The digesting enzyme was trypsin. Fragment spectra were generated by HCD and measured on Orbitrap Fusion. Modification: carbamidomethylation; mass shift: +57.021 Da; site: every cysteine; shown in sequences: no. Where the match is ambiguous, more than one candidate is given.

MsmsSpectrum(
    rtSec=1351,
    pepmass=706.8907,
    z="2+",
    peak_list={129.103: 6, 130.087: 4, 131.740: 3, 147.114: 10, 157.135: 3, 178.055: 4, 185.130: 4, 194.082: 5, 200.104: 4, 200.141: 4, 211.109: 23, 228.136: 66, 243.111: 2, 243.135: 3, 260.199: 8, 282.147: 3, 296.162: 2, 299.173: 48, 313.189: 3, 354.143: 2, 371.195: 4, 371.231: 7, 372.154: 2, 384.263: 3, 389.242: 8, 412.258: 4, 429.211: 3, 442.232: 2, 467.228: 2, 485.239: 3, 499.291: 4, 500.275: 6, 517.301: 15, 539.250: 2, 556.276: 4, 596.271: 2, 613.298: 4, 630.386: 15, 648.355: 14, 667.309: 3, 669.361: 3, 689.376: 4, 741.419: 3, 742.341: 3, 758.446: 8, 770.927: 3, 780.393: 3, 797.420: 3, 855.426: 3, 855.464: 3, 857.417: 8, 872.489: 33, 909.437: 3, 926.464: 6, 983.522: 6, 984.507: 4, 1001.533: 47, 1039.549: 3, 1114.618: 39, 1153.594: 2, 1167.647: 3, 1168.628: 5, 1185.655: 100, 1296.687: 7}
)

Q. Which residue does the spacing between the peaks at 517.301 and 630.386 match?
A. The gap comes to 113.085. The residue that fits is leucine or isoleucine (L/I), residue mass 113.084.

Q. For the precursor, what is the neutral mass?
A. (m/z − 1.00728) × 2 = 1411.767 Da.

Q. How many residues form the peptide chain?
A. 12 residues in total.

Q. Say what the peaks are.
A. {"y1": 147.114, "y2": 260.199, "y3": 389.242, "y4": 517.301, "y5": 630.386, "y6": 758.446, "y7": 872.489, "y8": 1001.533, "y9": 1114.618, "y10": 1185.655, "b2": 228.136, "b3": 299.173, "b4": 412.258, "b10": 1153.594, "y1-H2O": 129.103, "y1-NH3": 130.087, "y3-H2O": 371.231, "y4-H2O": 499.291, "y4-NH3": 500.275, "y6-NH3": 741.419, "y7-NH3": 855.464, "y8-H2O": 983.522, "y8-NH3": 984.507, "y10-H2O": 1167.647, "y10-NH3": 1168.628, "y11-NH3": 1296.687, "y11-H2O 2+": 648.355, "b2-NH3": 211.109, "b3-NH3": 282.147, "a2": 200.141, "a4": 384.263, "int. AL-CO": 157.135, "int. AL": 185.130, "int. QA": 200.104, "int. NQ": 243.111, "int. LE": 243.135, "int. QAL": 313.189, "int. ENQ-H2O": 354.143, "int. LQE": 371.195, "int. ENQ": 372.154, "int. QALE": 442.232, "int. LENQ": 485.239}

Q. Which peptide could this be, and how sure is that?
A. VQALENQLQEIK [99%]

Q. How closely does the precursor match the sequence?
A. Calculated m/z 706.8908 implies an error of -0.2 ppm.

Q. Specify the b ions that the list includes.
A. b2, b3, b4 and b10.

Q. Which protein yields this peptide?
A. Phosphate-selective porin O and P (KSMBR1_3432, Q1Q6K6, Kuenenia stuttgartiensis), residues 34 to 45 (other genes whose proteins hold it: 1).

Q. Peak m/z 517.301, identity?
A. m/z 517.301 is y4: the last 4 residues (QEIK), charge 1+.